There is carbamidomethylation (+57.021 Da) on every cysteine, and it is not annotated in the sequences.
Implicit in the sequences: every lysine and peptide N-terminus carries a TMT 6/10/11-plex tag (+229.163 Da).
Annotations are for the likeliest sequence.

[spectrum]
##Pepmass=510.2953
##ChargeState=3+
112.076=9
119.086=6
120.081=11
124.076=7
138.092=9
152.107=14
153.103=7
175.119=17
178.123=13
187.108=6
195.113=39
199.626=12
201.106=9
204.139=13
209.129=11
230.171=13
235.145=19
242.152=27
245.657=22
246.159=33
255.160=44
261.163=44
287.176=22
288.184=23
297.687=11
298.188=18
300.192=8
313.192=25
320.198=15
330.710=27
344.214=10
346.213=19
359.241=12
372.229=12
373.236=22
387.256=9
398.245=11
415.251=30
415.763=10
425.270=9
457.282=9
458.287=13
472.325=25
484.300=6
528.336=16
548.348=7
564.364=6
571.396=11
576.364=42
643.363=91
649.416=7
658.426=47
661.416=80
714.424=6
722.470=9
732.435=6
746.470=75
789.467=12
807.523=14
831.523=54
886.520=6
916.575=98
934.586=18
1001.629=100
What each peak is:
175.119: y1 +R
246.159: y2 +A
359.241: y3 +L
472.325: y4 +L
571.396: y5 +V
658.426: y6 +S
789.467: y7 +M
886.520: y8 +P
344.214: b1 +N
415.251: b2 +A
528.336: b3 +L
643.363: b4 +D
387.256: a2
300.192: internal SVL
230.171: whole tag
Sequences that fit:
1. NALDPMSVLLAR, confident, 99%
Precursor mass error: -0.3 ppm
Intensity explained: 24%
Bond coverage: 11 of 11
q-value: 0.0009
Residues the ladder does not order: none

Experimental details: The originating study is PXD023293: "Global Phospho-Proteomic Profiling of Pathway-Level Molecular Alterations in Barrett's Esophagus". Material from Homo sapiens was analysed. Proteins were digested with trypsin. Spectrometer: Q Exactive HF-X. Note that fragments of known charge are reported as if singly charged.